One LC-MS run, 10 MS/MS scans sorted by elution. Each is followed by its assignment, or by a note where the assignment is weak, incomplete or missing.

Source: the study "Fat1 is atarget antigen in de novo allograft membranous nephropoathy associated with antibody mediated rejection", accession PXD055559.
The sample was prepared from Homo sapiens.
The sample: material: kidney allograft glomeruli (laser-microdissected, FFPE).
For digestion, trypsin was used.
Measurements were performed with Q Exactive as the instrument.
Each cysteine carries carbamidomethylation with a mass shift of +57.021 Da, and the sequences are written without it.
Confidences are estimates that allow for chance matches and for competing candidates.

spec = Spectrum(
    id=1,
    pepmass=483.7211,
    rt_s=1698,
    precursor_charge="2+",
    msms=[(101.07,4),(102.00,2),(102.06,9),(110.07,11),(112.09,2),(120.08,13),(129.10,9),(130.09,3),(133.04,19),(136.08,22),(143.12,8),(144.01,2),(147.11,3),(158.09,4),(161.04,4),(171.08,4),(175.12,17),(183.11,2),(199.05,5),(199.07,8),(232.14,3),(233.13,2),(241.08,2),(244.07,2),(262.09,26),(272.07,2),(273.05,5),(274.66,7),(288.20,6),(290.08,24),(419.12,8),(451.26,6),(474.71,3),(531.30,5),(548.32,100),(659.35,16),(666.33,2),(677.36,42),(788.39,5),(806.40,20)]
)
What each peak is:
y4: 548.32
y5: 677.36
a2: 262.09
b2: 290.08
imm(Y): 136.08
y6: 806.40
a1: 133.04
y1: 175.12
y5-H2O: 659.35
imm(E): 102.06
b3: 419.12
y4^2: 274.66
y3: 451.26
y2: 288.20
y6-H2O: 788.39
y4-NH3: 531.30
y1-NH3: 158.09
parent-H2O^2: 474.71
b2-H2O: 272.07
imm(R-NH3): 112.09
Peptide matches:
1. CEEPYLR: 0.99
Elemental formula: C41H63N11O14S; Precursor error: -0.0 ppm; Matched intensity: 78%; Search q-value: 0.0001; Protein match: Fibulin-5 (FBLN5, Q9UBX5); Observed mass: 965.428 Da

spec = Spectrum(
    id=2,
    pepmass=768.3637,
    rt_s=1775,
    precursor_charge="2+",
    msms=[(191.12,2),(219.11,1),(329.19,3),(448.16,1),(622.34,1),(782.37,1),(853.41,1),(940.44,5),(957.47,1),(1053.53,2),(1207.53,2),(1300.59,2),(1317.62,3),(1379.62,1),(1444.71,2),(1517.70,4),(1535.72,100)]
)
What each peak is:
parent: 1535.72
y9-NH3: 940.44
y3: 329.19
y12: 1317.62
b11: 1207.53
a2: 191.12
y10-NH3: 1053.53
y12-NH3: 1300.59
b2: 219.11
y7-NH3: 782.37
y9: 957.47
y8-NH3: 853.41
y6-NH3: 622.34
b4-H2O: 448.16
Peptide matches:
1. AFSCISACGPRPGR: 0.60
Observed mass: 1534.713 Da

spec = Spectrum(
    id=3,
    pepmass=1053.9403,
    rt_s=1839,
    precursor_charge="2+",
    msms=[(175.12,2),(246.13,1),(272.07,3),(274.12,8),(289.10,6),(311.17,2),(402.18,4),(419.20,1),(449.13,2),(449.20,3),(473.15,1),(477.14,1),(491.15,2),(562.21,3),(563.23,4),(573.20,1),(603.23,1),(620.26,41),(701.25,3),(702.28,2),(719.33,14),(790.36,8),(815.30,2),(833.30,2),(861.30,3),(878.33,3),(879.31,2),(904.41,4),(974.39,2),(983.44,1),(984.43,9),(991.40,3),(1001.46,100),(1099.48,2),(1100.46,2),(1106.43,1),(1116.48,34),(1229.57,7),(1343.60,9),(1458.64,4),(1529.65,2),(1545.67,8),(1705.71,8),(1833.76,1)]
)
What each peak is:
y9: 1001.46
y5: 620.26
y10: 1116.48
y6: 719.33
y9-NH3: 984.43
y12: 1343.60
y7: 790.36
y14: 1545.67
b2: 274.12
y15: 1705.71
y11: 1229.57
int CQ: 289.10
b3: 402.18
y13: 1458.64
y4: 563.23
y8: 904.41
b7-NH3: 861.30
b4: 562.21
b8: 991.40
y3: 449.20
y1: 175.12
int CQC: 449.13
int QCSD: 491.15
b9: 1106.43
y5-NH3: 603.23
int CSDN: 477.14
y16: 1833.76
a2: 246.13
Peptide matches:
1. LCQCSDNIDPNAVGNCNR: 0.99
Elemental formula: C80H131N29O32S3; Precursor error: -0.8 ppm; Matched intensity: 91%; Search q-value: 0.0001; Protein match: Laminin subunit gamma-1 (LAMC1, P11047); Observed mass: 2105.866 Da

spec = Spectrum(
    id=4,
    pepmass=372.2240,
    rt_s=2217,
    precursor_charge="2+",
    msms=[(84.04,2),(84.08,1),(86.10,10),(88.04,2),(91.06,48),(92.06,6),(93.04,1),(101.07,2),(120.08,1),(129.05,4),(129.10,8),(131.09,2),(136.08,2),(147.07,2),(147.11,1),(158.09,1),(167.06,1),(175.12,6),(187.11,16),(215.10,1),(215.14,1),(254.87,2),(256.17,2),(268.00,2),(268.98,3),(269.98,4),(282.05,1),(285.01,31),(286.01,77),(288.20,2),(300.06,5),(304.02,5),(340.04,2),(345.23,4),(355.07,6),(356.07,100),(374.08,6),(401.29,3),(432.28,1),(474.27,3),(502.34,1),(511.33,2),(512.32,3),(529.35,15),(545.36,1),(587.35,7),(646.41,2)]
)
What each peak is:
imm(L/I): 86.10
a2: 129.10
y5: 587.35
y1: 175.12
y3: 345.23
y4: 474.27
y2: 288.20
imm(E-H2O): 84.04
y1-NH3: 158.09
Peptide matches:
1. GVLEGIR: 0.90
Elemental formula: C32H58N10O10; Precursor error: -0.4 ppm; Matched intensity: 10%; Observed mass: 742.433 Da

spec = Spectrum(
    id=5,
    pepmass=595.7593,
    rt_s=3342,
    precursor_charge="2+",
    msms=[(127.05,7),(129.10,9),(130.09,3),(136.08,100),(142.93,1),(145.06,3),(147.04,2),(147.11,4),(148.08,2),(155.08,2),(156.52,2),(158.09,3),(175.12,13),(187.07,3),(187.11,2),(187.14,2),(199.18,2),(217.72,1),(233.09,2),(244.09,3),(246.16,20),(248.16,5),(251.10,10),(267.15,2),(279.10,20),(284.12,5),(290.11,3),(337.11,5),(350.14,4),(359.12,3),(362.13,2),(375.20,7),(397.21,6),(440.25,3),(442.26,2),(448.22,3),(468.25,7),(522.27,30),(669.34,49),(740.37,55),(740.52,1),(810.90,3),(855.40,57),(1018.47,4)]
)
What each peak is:
imm(Y): 136.08
y7: 855.40
y6: 740.37
y5: 669.34
y4: 522.27
int DY: 279.10
y2: 246.16
y1: 175.12
int DY-CO: 251.10
y3: 375.20
int YDA: 350.14
y8: 1018.47
int DA: 187.07
a2: 145.06
y1-NH3: 158.09
Peptide matches:
1. GDYDAFFEAR: 0.99
Elemental formula: C54H71N13O18; Precursor error: +0.0 ppm; Matched intensity: 80%; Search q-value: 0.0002; Protein match: Adapter SH3BGRL (SH3BGRL, O75368); Observed mass: 1189.504 Da

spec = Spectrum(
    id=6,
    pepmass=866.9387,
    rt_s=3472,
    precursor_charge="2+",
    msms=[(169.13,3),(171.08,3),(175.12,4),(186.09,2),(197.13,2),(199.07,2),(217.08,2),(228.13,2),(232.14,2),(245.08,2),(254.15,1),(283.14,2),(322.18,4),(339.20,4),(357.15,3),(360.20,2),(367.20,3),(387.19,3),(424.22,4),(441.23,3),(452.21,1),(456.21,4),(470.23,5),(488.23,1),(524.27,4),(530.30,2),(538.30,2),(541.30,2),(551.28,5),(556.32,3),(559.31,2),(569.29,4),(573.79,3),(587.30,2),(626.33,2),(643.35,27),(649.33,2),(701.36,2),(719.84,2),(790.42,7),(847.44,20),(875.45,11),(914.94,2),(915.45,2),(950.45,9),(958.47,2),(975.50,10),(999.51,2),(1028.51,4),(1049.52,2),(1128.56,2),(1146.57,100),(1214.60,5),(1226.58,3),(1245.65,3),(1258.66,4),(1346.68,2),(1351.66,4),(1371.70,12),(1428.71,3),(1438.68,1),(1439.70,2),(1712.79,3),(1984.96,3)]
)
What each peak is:
y10: 1146.57
y6: 643.35
y8: 950.45
y7: 790.42
b5-H2O: 470.23
b6-H2O: 569.29
y1: 175.12
y10^2: 573.79
b4: 387.19
y11: 1245.65
int VP-CO: 169.13
y5: 556.32
y12: 1346.68
int AN: 186.09
y6-NH3: 626.33
int TD: 217.08
y10-H2O: 1128.56
y9: 1049.52
int VP: 197.13
b6: 587.30
int PAN: 283.14
a6: 559.31
int TD-H2O: 199.07
b5: 488.23
b3-H2O: 254.15
Peptide matches:
1. LGTDTVPVCFSPANVR: 0.99
Elemental formula: C75H121N21O24S; Precursor error: +0.8 ppm; Matched intensity: 57%; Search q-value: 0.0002; Protein match: Leucine-rich repeat-containing protein 15 (LRRC15, Q8TF66); Observed mass: 1731.863 Da

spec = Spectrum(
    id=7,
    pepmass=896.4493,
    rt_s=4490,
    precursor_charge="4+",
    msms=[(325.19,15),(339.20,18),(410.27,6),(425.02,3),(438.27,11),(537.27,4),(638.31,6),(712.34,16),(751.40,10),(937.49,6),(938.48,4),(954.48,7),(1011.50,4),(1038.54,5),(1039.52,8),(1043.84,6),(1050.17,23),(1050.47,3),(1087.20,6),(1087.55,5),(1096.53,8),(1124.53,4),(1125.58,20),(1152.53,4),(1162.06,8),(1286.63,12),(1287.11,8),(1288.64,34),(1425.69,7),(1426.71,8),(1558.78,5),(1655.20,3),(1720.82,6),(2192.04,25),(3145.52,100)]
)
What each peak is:
y28: 3145.52
y12: 1288.64
y19: 2192.04
y11: 1125.58
int PQI: 339.20
b3: 325.19
b4: 438.27
y7: 751.40
y19^2: 1096.53
y13 13C: 1426.71
y13: 1425.69
y9: 937.49
y6: 638.31
b28-NH3^2: 1558.78
y10: 1038.54
y5: 537.27
y20-NH3^2: 1152.53
Peptide matches:
1. VPQIPFGSSVHIEPYTELYHYSTSVITSSSTR: 0.90
Elemental formula: C162H244N40O52; Precursor error: +0.1 ppm; Matched intensity: 68%; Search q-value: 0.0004; Protein match: Nidogen-1 (NID1, P14543); Observed mass: 3581.768 Da

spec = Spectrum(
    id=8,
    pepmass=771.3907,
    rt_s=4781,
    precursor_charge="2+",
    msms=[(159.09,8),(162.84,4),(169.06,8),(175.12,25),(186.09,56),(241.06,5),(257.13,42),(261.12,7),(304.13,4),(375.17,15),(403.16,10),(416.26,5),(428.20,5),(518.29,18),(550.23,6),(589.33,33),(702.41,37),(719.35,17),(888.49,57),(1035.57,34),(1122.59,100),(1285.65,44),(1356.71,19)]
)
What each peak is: -
Peptide matches: not identified
Observed mass: 1540.767 Da

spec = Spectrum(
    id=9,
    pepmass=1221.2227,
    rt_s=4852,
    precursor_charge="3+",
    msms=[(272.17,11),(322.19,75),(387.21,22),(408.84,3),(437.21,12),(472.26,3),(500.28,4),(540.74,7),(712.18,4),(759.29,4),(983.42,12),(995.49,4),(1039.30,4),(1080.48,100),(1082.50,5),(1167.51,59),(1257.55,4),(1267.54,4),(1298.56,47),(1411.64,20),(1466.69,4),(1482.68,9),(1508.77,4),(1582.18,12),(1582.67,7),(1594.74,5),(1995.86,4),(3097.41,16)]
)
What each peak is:
y9: 1080.48
y2: 322.19
y10: 1167.51
y11: 1298.56
b3: 387.21
y12: 1411.64
y3: 437.21
y8: 983.42
y13: 1482.68
y9^2: 540.74
b4: 500.28
Peptide matches:
1. SLWIGYSFLM(+15.99)HTGAGDQGGGQALMSPGSCLEDFR: 0.90
Elemental formula: C159H237N43O51S3; Precursor error: +0.7 ppm; Matched intensity: 79%; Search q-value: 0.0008; Protein match: Collagen alpha-4(IV) chain (COL4A4, P53420); Observed mass: 3660.646 Da

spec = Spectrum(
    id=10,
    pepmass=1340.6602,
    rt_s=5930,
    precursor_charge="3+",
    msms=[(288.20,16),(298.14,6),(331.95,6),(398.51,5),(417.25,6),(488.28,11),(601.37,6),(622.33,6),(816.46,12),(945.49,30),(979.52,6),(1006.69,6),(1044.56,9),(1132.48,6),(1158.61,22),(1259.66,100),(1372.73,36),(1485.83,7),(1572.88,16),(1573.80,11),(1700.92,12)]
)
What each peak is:
y11: 1259.66
y12: 1372.73
y8: 945.49
y10: 1158.61
y2: 288.20
y14: 1572.88
y15: 1700.92
y7: 816.46
y4: 488.28
y28^2: 1573.80
y9: 1044.56
y13: 1485.83
y5: 601.37
b3-H2O: 298.14
y3: 417.25
Peptide matches:
1. DSLENTLTESEAHYSSQLSQVQSLITNVESQLAEIR: 0.90
Elemental formula: C169H275N47O66; Precursor error: -0.5 ppm; Matched intensity: 89%; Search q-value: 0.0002; Protein match: Keratin, type I cuticular Ha4 (KRT34, O76011); Observed mass: 4018.959 Da